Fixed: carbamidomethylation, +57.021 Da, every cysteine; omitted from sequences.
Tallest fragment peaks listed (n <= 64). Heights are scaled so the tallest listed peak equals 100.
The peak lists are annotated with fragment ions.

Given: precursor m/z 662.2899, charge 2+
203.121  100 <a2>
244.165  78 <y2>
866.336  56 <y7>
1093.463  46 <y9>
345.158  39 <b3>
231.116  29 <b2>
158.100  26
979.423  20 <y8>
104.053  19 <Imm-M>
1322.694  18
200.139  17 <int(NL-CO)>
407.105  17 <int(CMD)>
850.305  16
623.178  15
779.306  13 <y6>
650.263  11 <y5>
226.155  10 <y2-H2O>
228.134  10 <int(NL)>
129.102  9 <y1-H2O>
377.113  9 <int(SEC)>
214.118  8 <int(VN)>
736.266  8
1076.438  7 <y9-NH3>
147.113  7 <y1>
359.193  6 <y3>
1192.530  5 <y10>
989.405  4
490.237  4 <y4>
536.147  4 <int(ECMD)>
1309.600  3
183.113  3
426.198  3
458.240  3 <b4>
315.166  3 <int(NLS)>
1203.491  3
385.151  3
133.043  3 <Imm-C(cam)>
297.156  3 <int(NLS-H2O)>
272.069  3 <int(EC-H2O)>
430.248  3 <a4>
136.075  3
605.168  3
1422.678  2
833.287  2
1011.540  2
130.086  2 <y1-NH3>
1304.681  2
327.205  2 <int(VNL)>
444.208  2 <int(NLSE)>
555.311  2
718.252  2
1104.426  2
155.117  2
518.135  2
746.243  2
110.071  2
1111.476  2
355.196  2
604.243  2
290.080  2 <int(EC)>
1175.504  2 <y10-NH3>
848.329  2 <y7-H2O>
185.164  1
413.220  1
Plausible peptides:
1) MVNLSECMDPK: very high, 99%
Elemental formula: C53H90N14O19S3
Calculated monoisotopic mass: 1322.5669 Da
Share of listed intensity explained: 80%
Backbone bonds with an ion: 10 of 10
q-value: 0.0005
Observed mass: 1322.565 Da
Stretches of unproven order: none

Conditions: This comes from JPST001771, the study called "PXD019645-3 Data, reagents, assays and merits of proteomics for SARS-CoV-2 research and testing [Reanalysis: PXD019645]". Conditions of this sample: material: cells. Proteolysis: trypsin. Acquired on Orbitrap Fusion Lumos.